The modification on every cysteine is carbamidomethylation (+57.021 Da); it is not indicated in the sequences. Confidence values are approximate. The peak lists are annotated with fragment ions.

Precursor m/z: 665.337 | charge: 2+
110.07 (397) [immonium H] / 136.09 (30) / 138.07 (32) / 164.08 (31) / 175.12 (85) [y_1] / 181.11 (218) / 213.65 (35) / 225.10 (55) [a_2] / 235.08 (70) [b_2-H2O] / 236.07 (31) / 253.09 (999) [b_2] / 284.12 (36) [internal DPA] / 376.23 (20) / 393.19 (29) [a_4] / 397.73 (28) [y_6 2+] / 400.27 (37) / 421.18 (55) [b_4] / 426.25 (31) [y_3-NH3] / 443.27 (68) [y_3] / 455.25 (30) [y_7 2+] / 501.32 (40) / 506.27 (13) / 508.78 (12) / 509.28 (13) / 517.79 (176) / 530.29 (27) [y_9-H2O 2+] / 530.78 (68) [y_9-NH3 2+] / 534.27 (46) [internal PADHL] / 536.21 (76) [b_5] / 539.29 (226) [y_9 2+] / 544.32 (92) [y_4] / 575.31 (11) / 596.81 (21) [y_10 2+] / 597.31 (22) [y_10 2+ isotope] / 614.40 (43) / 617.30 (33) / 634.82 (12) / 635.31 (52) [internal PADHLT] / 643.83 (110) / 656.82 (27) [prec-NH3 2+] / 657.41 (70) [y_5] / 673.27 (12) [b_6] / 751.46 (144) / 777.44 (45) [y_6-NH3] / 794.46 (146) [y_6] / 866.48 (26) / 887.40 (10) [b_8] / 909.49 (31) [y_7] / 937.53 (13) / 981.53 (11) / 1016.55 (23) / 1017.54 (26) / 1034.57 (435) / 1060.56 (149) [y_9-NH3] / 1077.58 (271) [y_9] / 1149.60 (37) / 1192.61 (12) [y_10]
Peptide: HDPADHLTPK(+43.01)R (probable)
Elemental formula: C56H88N20O18; Theoretical neutral mass: 1328.6585 Da; Explained intensity: 67%; Backbone bonds with an ion: 8 of 10; Protein match: Reelin (DPMN_131701, A0A9D4FR46); Residues: 2204-2214; Order taken from the database: P3-A4, P9-K10

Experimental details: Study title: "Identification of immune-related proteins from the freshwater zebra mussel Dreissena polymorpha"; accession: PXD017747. Sample source (organism): Dreissena polymorpha. Enzyme: trypsin. Note that the instrument was Q Exactive HF.